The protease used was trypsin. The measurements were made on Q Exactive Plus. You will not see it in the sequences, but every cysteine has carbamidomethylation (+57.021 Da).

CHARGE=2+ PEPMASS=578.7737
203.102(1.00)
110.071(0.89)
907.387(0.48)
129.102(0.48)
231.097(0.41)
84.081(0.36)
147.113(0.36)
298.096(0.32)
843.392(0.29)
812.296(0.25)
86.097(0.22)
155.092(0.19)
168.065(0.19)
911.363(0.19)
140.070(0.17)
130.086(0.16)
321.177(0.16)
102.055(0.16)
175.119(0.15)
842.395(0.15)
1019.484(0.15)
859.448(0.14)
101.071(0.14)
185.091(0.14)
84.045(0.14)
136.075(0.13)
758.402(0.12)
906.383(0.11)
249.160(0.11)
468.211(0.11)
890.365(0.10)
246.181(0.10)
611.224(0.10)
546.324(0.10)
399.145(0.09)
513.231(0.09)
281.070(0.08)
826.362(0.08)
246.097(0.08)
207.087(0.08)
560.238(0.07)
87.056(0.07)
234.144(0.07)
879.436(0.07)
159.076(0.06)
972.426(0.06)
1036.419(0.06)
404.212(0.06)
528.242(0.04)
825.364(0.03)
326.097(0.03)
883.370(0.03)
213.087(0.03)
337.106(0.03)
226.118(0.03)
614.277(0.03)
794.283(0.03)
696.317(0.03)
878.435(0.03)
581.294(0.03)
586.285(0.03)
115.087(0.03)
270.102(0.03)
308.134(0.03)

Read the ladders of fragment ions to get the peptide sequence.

The neutral mass is 1155.533 Da for the 2+ precursor at m/z 578.7737.

Start at 19.018 (water plus a proton) and follow the y series from the C-terminus:
y1 147.113: +128.095 = K
y2 246.181: +99.068 = V
y? 546.324: +300.143 = a stretch that the mass alone does not identify
y? 758.402: +212.078 = a gap that may be D + P (this step gives no order)
y? 859.448: +101.046 = T
y? 1019.484: +160.036 = C(+57.02)
Taking the last y ion from MH+ leaves 137.06 = H

b series | from N-terminus | start H+ (1.007):
b2 298.096: +297.089 = a gap that may be C(+57.02) + H (this step gives no order)
b3 399.145: +101.049 = T
b5 611.224: +212.079 = a gap that may be D + P (this step gives no order)
b7 812.296: +201.072 = a gap that may be N + S (this step gives no order)
b8 911.363: +99.067 = V
Interval from the last b ion to the full peptide (MH+ less H2O): 227.17 = a gap that may be K + V (this step gives no order)

These steps get as far as HCT<212.079><201.072>VVK, leaving the gaps open.

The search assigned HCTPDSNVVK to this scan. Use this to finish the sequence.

212.079 Da is PD, whose residues add up to 212.080.
201.072 Da is SN, whose residues add up to 201.075.
The peptide's calculated mass is 1155.534 Da.

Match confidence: firm, 99%
Identified fragments: 147.113 is y1 +K, 246.181 is y2 +V, 546.324 is y5 +SNV, 758.402 is y7 +PD, 859.448 is y8 +T, 1019.484 is y9 +C, 298.096 is b2 +HC, 399.145 is b3 +T, 611.224 is b5 +PD, 812.296 is b7 +SN, 911.363 is b8 +V, 129.102 is y1-H2O, 130.086 is y1-NH3, 794.283 is b7-H2O, 270.102 is a2, 883.370 is a8, 513.231 is internal-PDSNV, 84.081 is Imm-K-NH3, 87.056 is Imm-N, 110.071 is Imm-H
Another precursor seems to contribute: ADM(ox)EDLM(ox)SSK, charge 2, m/z 579.74; its peaks: 234.144 is y2, 321.177 is y3, 468.211 is y4, 581.294 is y5, 696.317 is y6, 825.364 is y7